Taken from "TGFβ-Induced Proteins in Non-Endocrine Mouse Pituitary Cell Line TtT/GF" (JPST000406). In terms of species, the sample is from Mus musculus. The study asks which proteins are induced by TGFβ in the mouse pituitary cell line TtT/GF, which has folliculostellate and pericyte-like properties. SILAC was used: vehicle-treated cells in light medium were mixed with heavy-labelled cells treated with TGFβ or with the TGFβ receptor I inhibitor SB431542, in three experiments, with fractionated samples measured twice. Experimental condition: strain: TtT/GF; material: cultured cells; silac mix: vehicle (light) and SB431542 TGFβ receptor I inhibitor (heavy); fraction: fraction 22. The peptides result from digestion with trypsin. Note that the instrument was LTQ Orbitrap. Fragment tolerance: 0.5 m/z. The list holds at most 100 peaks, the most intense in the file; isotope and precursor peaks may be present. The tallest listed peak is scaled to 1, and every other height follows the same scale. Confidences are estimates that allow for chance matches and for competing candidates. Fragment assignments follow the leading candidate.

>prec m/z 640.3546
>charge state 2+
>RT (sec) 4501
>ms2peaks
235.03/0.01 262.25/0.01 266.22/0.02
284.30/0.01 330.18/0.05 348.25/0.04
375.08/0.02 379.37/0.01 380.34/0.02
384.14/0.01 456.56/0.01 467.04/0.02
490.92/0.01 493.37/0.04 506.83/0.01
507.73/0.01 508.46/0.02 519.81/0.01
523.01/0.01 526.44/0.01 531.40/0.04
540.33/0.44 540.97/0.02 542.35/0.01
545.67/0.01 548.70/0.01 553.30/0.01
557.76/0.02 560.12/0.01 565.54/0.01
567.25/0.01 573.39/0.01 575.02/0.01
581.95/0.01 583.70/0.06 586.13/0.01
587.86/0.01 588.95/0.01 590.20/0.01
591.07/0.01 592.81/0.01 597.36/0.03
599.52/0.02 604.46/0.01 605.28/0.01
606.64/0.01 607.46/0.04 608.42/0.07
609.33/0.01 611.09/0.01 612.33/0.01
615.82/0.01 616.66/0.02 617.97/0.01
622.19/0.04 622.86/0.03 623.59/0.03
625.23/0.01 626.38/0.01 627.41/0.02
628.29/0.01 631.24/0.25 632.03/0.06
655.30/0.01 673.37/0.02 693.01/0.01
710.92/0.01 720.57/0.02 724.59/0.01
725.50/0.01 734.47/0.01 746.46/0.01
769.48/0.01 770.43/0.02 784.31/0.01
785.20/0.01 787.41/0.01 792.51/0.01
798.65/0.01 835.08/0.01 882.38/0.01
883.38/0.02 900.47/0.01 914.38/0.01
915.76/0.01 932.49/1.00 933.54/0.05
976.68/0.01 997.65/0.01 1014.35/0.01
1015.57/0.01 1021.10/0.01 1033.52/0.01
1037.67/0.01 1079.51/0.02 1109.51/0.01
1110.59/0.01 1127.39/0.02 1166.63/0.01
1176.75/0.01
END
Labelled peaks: 266.22: y2 | 330.18: b3-H2O | 348.25: b3 | 380.34: y3 | 493.37: y4 | 531.40: y9-H2O^2 | 540.33: y9^2 | 607.46: y5 | 631.24: precursor-H2O^2 | 720.57: y6 | 932.49: y8 | 933.54: y8 13C
Peptide: ISM(ox)PDLNLNLK(+6) (99%)
Theoretical neutral mass: 1278.6949 Da; Precursor mass error: -0.2 ppm; Share of listed intensity explained: 64%; Protein match: AHNAK nucleoprotein (Ahnak, E9Q616); Organism: Mus musculus; Measured neutral mass: 1278.695 Da